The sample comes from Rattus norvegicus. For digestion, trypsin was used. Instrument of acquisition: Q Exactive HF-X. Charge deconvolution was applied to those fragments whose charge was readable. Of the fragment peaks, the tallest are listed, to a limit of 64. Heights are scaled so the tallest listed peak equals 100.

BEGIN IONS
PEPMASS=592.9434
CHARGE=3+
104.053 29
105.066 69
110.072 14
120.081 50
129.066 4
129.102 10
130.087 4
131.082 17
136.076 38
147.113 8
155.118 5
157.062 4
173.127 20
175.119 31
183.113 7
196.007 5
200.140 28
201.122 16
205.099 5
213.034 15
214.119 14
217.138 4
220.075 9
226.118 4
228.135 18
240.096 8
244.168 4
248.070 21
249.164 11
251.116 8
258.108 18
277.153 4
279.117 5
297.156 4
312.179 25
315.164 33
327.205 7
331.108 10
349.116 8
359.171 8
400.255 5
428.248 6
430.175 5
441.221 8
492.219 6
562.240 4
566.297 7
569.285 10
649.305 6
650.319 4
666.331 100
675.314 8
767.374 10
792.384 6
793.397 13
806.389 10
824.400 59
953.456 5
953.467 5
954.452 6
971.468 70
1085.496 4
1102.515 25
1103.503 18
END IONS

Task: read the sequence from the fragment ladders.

With m/z 592.9434 and charge 3+, the precursor has a neutral mass of 1775.808 Da.

y ladder from the C-terminus, baseline water + proton = 19.018:
y1 175.119: +156.101 = R
y2 312.179: +137.060 = H
y3 441.221: +129.042 = E
y4 569.285: +128.064 = Q
y5 666.331: +97.046 = P
y6 767.374: +101.043 = T
y7 824.400: +57.026 = G
y8 971.468: +147.068 = F
y9 1102.515: +131.047 = M
Subtracting the last y ion from MH+: 674.30 = residues left unassigned

b series, N-terminal end first, starting from the mass of a proton (1.007):
b2 248.070: +247.063 = a gap that could be C(+57.02) + S
b3 349.116: +101.046 = T
b? 675.314: +326.198 = residues left unassigned

Together the steps give [247.063 Da]T[326.198 Da]MFGTPQEHR, with each open stretch written as its mass.

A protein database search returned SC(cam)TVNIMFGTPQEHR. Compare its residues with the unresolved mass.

SC(cam) accounts for the 247.063 gap (calc. 247.063).
VNI accounts for the 326.198 gap (calc. 326.195).
The peptide's calculated mass is 1775.808 Da.

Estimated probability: 0.99
Annotated peaks: [(104.053, "immonium M"), (110.072, "immonium H"), (120.081, "immonium F"), (173.127, "int. TV-CO"), (175.119, "y_1+"), (183.113, "int. TV-H2O"), (200.140, "int. NI-CO"), (201.122, "int. TV"), (205.099, "int. FG"), (214.119, "int. VN"), (220.075, "a_2+"), (226.118, "int. PQ"), (228.135, "int. NI"), (240.096, "int. QE-H2O"), (248.070, "b_2+"), (258.108, "int. QE"), (279.117, "int. MF"), (297.156, "int. TVN-H2O"), (312.179, "y_2+"), (315.164, "int. TVN"), (327.205, "int. VNI"), (331.108, "b_3-H2O+"), (349.116, "b_3+"), (428.248, "int. TVNI"), (430.175, "b_4-H2O+"), (441.221, "y_3+"), (492.219, "int. PQEH"), (569.285, "y_4+"), (649.305, "y_5-NH3+"), (666.331, "y_5+"), (675.314, "b_6+"), (767.374, "y_6+"), (806.389, "y_7-H2O+"), (824.400, "y_7+"), (953.456, "y_8-H2O+"), (954.452, "y_8-NH3+"), (971.468, "y_8+"), (1085.496, "y_9-NH3+"), (1102.515, "y_9+")]